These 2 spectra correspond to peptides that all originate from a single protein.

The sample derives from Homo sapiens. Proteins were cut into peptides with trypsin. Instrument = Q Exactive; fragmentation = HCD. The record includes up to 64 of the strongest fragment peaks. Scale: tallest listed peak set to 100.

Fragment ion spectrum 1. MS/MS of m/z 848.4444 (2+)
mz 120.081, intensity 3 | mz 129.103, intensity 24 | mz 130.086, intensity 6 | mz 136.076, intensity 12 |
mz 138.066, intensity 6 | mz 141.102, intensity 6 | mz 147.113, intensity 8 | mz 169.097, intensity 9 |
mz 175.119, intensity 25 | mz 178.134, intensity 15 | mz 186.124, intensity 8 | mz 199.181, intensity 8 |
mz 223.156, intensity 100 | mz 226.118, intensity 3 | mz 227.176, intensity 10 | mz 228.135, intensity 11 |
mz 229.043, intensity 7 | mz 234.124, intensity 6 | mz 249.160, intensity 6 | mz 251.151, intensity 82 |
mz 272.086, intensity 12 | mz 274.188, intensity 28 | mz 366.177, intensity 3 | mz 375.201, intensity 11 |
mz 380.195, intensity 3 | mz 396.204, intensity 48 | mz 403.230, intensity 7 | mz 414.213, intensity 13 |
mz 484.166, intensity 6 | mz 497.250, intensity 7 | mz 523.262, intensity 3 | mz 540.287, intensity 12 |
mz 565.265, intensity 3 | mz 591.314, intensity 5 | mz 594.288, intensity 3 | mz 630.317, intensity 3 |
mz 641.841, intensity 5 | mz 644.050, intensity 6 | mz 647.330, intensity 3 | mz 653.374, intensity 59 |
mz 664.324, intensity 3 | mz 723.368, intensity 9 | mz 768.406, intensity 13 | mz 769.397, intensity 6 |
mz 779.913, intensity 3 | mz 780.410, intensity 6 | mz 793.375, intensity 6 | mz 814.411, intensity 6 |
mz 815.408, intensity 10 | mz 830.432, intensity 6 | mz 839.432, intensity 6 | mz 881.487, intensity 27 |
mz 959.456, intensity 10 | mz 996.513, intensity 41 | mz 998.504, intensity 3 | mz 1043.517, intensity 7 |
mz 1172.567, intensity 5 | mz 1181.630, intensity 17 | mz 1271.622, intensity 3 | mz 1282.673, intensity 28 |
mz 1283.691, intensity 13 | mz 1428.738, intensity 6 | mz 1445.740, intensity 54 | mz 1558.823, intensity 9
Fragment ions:
  136.076 imm(Y)
  175.119 y1
  223.156 a2
  251.151 b2
  274.188 y2
  366.177 int. DIH
  380.195 int. IHE
  396.204 b3-18
  403.230 y3
  414.213 b3
  497.250 b4-18
  523.262 y4-17
  540.287 y4
  565.265 int. YTK[Carbamidomethyl]D
  591.314 y9^2+
  641.841 y10^2+
  647.330 b10^2+
  653.374 y5
  723.368 y11^2+
  768.406 y6
  779.913 y12^2+
  780.410 y12^2+ iso1
  815.408 b6
  839.432 precursor-18^2+
  881.487 y7
  996.513 y8
  1043.517 b8
  1181.630 y9
  1282.673 y10
  1445.740 y11
  1558.823 y12
Match: HLYTK[Carbamidomethyl]DIDIHEVR, 90%

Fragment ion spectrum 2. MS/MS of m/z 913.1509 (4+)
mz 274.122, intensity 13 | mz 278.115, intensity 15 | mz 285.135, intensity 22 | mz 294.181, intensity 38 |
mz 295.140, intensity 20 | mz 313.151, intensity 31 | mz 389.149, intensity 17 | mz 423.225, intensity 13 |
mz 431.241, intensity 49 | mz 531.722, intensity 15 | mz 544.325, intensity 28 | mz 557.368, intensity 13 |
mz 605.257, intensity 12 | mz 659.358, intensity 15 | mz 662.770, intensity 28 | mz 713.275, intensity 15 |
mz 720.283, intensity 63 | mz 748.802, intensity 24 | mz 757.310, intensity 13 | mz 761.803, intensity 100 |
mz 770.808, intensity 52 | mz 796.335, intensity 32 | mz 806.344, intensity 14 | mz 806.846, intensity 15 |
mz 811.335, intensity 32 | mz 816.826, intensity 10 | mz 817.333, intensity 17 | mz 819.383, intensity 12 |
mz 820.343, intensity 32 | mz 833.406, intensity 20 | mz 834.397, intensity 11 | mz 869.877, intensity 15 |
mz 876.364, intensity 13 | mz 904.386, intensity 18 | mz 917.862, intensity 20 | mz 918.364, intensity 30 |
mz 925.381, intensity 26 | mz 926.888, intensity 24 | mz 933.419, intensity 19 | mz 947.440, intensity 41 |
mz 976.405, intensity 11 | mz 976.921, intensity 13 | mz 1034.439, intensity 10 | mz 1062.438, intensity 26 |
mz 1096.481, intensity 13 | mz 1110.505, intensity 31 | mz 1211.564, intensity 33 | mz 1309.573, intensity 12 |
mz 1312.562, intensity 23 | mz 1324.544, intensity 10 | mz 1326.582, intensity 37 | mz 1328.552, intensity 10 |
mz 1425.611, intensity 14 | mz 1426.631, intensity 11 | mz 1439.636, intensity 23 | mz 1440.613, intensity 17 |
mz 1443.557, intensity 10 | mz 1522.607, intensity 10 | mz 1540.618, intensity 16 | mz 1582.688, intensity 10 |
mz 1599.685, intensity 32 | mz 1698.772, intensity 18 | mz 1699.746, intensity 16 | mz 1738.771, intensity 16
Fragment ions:
  294.181 y2
  295.140 b3-18
  313.151 b3
  389.149 int. C[Carbamidomethyl]LD
  423.225 int. PPVE
  431.241 y3
  544.325 y4
  659.358 y5
  833.406 y6
  876.364 b15^2+
  917.862 b16-18^2+
  918.364 b16-17^2+
  926.888 b16^2+
  947.440 y7
  976.405 b17^2+
  1110.505 y8
  1211.564 y9
  1309.573 y10-17
  1326.582 y10
  1439.636 y11
  1522.607 y24^2+
  1582.688 y12-17
  1599.685 y12
  1698.772 y13
Match: SPQPPVEEEDEHFDDTVVC[Carbamidomethyl]LDTYNC[Propionamide]DLHFK, 90%

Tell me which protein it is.
Heterogeneous nuclear ribonucleoprotein U (HNRNPU, Q00839).

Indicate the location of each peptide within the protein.
SPQPPVEEEDEHFDDTVVCLDTYNCDLHFK (271-300), HLYTKDIDIHEVR (348-360).

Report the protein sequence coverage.
43 of 825 amino acid residues (5%).